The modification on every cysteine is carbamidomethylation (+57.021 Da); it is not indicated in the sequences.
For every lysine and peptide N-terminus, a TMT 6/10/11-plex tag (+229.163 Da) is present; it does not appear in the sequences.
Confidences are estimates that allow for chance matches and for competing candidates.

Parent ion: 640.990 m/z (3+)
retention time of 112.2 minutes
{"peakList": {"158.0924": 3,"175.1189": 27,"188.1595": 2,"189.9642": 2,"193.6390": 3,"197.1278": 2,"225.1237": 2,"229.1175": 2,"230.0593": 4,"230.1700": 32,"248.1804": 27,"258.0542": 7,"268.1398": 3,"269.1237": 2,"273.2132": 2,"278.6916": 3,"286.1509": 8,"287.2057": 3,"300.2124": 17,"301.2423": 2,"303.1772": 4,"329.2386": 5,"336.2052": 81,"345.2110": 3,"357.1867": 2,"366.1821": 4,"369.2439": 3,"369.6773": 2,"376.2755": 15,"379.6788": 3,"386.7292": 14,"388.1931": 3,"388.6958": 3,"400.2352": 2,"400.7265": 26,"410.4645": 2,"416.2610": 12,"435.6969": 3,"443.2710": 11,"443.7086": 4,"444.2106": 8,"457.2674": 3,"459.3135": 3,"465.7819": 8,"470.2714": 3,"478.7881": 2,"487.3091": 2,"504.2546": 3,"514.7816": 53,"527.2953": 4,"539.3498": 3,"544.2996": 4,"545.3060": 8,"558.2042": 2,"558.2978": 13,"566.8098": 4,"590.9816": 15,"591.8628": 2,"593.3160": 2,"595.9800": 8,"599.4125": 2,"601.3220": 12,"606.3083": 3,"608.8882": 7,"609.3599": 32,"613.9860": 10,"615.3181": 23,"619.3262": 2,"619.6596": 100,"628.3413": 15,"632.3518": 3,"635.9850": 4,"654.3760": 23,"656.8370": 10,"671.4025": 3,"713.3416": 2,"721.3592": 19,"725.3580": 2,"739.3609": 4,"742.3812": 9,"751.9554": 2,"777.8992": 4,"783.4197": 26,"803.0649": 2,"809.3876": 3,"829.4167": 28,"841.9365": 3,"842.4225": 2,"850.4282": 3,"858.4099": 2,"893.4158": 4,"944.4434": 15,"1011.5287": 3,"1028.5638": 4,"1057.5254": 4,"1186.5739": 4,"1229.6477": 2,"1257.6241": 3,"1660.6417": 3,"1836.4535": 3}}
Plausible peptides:
1) RIGDELDSNM[Oxidation]ELQR (secure)
PTMs: oxidation on M10; Theoretical neutral mass: 1919.9574 Da; Share of listed intensity explained: 60%; Bond coverage: 12 of 13; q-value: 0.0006; Order not shown by the fragments: I2-G3
Fragment annotation: y1-17 = 158.0924, y1 = 175.1189, b1(2+) = 193.6390, whole tag = 230.1700, b3(2+) = 278.6916, y2-17 = 286.1509, y2 = 303.1772, b4(2+) = 336.2052, b5(2+) = 400.7265, y3 = 416.2610, b6(2+) = 457.2674, b7(2+) = 514.7816, y4-18 = 527.2953, b3-17 = 539.3498, y4 = 545.3060, b8(2+) = 558.2978, b9-18(2+) = 606.3083, b9(2+) = 615.3181, parent-64(3+) = 619.6596, y5-64 = 628.3413, b4-17 = 654.3760, b4 = 671.4025, y6-64 = 742.3812, b5-17 = 783.4197, y7-64 = 829.4167, y7 = 893.4158, y8-64 = 944.4434, b7-17 = 1011.5287, b7 = 1028.5638, y9-64 = 1057.5254, y10-64 = 1186.5739

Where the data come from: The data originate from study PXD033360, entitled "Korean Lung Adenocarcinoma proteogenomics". The sample was taken from Homo sapiens. Experimental condition: material: lung tissue; clinical group: never-smoker lung adenocarcinoma without EGFR or ALK alteration; extract: tryptic peptides, high-pH reversed-phase fraction, global proteome; fraction: 14. Enzyme: trypsin. Run on Q Exactive, fragmented with HCD.